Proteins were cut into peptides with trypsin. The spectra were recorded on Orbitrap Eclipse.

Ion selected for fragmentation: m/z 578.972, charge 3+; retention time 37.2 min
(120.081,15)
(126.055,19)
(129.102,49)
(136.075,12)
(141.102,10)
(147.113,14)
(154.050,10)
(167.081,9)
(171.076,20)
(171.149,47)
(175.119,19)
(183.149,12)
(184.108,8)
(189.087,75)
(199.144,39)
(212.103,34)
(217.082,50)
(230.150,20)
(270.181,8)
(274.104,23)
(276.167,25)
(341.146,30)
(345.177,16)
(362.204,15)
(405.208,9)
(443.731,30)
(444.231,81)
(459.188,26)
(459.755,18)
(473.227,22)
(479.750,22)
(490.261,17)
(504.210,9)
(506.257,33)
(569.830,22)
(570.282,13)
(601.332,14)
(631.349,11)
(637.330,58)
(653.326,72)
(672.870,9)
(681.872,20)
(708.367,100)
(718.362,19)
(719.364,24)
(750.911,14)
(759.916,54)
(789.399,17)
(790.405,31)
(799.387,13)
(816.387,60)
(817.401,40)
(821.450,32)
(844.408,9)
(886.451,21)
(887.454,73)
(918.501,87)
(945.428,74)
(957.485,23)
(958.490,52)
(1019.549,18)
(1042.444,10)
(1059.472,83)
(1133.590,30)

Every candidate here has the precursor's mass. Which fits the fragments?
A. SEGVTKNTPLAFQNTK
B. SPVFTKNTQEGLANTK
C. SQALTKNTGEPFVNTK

Answer: A
Tally of matched b and y ions: 16 for A, 2 for B and 2 for C.

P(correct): 0.99
Annotated peaks:
y(1)+ 147.113
y(3)+ 362.204
y(4)+ 490.261
y(5)+ 637.330
y(6)+ 708.367
y(7)+ 821.450
y(8)+ 918.501
y(8)++ 459.755
y(9)+ 1019.549
y(10)+ 1133.590
y(11)++ 631.349
y(12)++ 681.872
y(14)++ 759.916
b(2)+ 217.082
b(3)+ 274.104
b(8)+ 817.401
y(1)-H2O+ 129.102
y(2)-H2O+ 230.150
y(3)-NH3+ 345.177
y(12)-H2O++ 672.870
y(14)-H2O++ 750.911
b(8)-H2O+ 799.387
a(2)+ 189.087
imm(F) 120.081